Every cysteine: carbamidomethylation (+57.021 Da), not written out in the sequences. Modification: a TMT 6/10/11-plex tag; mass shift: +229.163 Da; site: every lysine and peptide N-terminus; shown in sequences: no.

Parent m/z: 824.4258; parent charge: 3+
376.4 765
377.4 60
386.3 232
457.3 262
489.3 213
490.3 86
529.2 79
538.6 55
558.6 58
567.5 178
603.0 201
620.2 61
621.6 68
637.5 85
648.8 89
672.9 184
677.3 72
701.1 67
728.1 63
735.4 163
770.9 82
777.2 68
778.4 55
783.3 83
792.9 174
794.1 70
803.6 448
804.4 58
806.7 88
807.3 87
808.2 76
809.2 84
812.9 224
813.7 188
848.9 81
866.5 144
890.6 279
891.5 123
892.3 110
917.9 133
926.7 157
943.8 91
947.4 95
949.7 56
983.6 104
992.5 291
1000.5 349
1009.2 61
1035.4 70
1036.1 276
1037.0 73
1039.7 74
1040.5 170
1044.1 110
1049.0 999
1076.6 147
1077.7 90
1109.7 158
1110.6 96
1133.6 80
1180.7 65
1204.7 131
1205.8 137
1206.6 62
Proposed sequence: SLVM(+15.99)TLGEGASANEMDMLK (99%)
PTMs: oxidation on M4
Chemical formula: C98[13C]8H181N23[15N]2O35S3
Precursor error: +1.3 ppm
Intensity explained: 41%
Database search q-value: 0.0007
Protein match: E3 ubiquitin-protein ligase HERC2 (PAPYR_6903, A0ABQ8UH86)
Protein's organism: Paratrimastix pyriformis
Precursor neutral mass: 2470.256 Da
Annotated peaks:
- y1, 376.4
- y2, 489.3
- y4, 735.4
- y5, 866.5
- y7, 1109.7
- y8, 1180.7
- b6, 890.6
- b8, 1076.6
- b9, 1133.6
- b9(2+), 567.5
- b10, 1204.7
- b10(2+), 603.0
- b14(2+), 803.6
- b16(2+), 926.7
- b9-H2O(2+), 558.6
- b11-H2O(2+), 637.5
- b12-H2O(2+), 672.9
- b18-H2O(2+), 1039.7
- y1+i, 377.4
- y2+i, 490.3
- b6+i, 891.5
- b8+i, 1077.7
- y7+i, 1110.6

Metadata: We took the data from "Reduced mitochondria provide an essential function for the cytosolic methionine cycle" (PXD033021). Material from Paratrimastix pyriformis was analysed. Sample details: material: cells; tmt channels: differential centrifugation subcellular fractions (LOPIT). The enzyme used for digestion was trypsin. The spectra come from Orbitrap Fusion, and fragmentation was by CID. Low-resolution MS/MS; allow 0.5 m/z on fragment masses.